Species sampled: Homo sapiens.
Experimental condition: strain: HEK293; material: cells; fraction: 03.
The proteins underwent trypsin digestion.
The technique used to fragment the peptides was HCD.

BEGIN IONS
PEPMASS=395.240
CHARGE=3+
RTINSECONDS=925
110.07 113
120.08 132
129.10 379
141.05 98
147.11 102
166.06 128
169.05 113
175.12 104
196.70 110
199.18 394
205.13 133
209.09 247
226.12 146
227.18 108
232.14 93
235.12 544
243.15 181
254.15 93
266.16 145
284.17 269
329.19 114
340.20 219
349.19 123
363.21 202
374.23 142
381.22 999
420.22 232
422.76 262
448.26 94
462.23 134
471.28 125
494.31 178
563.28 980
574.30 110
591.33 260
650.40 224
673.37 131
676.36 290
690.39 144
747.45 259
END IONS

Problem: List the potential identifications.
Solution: NKPPPGVIPHK
Estimated confidence: very high
Alternatives: none

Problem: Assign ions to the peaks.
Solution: immonium H (110.07); y1-H2O (129.10); y1 (147.11); b2-NH3 (226.12); int(PH) (235.12); b2 (243.15); int(PGV) (254.15); y2-H2O (266.16); y2 (284.17); b3 (340.20); int(PPPG) (349.19); y3-H2O (363.21); y7^2 (374.23); y3 (381.22); b4-NH3 (420.22); y8^2 (422.76); int(PPPGV) (448.26); y9^2 (471.28); y4 (494.31); b6-NH3 (574.30); b6 (591.33); y6 (650.40); b7-NH3 (673.37); b7 (690.39); y7 (747.45)

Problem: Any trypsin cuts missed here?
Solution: No missed sites.

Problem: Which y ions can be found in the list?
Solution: y1, y2, y3, y4, y6, y7, y8 and y9.